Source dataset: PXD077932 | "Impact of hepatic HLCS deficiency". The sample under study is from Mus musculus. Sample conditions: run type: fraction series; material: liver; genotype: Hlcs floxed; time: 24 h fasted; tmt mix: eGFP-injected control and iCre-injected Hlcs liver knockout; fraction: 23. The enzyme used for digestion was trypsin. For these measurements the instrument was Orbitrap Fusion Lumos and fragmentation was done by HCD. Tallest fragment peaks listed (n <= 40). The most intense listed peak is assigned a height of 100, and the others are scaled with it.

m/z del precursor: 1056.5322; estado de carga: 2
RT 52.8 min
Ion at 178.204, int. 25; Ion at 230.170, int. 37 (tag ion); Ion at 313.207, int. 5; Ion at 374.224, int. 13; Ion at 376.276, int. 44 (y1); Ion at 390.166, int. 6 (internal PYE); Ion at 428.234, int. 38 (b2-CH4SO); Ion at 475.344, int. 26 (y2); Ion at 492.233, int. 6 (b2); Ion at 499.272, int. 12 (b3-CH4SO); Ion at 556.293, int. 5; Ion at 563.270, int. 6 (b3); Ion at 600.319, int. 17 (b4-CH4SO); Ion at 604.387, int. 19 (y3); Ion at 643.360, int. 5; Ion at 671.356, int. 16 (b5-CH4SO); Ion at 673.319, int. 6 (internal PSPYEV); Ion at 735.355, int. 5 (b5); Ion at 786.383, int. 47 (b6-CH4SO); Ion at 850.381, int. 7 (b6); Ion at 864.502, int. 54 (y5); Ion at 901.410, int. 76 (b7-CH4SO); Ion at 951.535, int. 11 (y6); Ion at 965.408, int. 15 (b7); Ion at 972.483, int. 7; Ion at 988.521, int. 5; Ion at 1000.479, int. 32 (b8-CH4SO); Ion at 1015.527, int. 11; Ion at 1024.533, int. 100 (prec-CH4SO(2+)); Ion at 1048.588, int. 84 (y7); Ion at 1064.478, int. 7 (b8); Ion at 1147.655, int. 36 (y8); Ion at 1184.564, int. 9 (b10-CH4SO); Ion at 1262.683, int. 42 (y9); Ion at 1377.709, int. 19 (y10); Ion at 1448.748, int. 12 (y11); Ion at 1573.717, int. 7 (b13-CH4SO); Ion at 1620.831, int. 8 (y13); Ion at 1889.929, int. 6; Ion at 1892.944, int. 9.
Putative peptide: (tmt)-M(ox)DATAN(deam)DVPSPYEVK(tmt)
Match confidence: 0.99
Elemental formula: C86[13C]8H148N18[15N]2O32S
Precursor error: +0.0 ppm
Bond coverage: 12 of 14
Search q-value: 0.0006
Order not fixed by the main ion series: M1-D2, P11-Y12